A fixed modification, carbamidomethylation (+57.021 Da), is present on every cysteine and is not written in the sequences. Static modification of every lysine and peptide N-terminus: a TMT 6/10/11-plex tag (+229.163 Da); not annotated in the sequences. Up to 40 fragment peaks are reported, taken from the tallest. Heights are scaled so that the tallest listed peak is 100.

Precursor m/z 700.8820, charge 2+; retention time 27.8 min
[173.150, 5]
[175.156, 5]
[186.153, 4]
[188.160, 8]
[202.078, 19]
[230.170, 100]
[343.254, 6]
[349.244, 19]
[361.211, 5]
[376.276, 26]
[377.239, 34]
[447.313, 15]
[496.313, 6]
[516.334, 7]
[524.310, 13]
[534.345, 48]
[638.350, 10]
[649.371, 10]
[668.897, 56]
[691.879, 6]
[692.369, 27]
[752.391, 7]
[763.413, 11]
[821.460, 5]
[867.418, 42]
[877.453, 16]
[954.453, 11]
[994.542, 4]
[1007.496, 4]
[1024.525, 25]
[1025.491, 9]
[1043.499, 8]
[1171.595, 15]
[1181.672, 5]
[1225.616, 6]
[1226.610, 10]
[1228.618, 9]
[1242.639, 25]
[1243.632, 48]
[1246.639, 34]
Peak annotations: tag ion (230.170), a1+ (349.244), y1+ (376.276), b1+ (377.239), y2+ (447.313), a2+ (496.313), y3-H2O+ (516.334), b2+ (524.310), y3+ (534.345), b3+ (638.350), y4+ (649.371), p-H2O++ (691.879), p-NH3++ (692.369), b4+ (752.391), y5+ (763.413), b5+ (867.418), y6+ (877.453), b6+ (954.453), y7+ (1024.525), b7+ (1025.491)
Suggested sequence: FFNNDSAK, 99%
Elemental formula: C58[13C]8H99N13[15N]2O18; Theoretical neutral mass: 1399.7502 Da; Mass error: -0.5 ppm; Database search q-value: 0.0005; From protein: TonB-dependent receptor plug domain-containing protein (EU348_09900, A0A411DM89); Protein positions: 768-775; Precursor neutral mass: 1399.749 Da

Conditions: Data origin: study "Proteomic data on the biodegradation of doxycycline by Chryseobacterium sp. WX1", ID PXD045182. The sample analysed here came from Chryseobacterium sp. P567. Recorded for this sample: strain: WX1; material: cells; time: 24 h; medium: doxycycline degradation medium. Digestion was done with trypsin. Instrument and fragmentation method: Orbitrap Exploris 480, HCD.